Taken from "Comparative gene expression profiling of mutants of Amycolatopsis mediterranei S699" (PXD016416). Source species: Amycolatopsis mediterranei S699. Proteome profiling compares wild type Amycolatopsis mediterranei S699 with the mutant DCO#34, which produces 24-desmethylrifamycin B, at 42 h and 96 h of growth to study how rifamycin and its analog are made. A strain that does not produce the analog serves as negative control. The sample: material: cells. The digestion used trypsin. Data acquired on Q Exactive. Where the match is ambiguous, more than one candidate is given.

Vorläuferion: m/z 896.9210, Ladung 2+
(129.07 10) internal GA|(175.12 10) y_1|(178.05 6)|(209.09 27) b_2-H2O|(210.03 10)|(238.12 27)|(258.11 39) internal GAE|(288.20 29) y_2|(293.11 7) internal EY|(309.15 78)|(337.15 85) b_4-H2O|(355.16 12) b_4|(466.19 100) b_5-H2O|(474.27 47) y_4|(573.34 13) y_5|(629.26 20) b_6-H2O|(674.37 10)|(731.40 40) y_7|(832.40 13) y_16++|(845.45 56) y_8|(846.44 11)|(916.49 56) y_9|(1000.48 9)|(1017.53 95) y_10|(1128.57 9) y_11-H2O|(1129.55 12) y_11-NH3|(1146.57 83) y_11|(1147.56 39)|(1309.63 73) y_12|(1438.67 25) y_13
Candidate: EPGAEYETANGTVGEIR
How sure: very high
PTMs: none; Formula: C75H117N21O30; Calculated mass: 1791.8275 Da; Precursor mass error: -0.0 ppm; Bond coverage: 12 of 16; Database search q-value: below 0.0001; Protein: Activator of Hsp90 ATPase homologue 1/2-like C-terminal domain-containing protein (RAM_11265, A0A9R0NU79); Protein's organism: Amycolatopsis mediterranei; Stretches of unproven order: P2-A4, G11-T12, G14-E15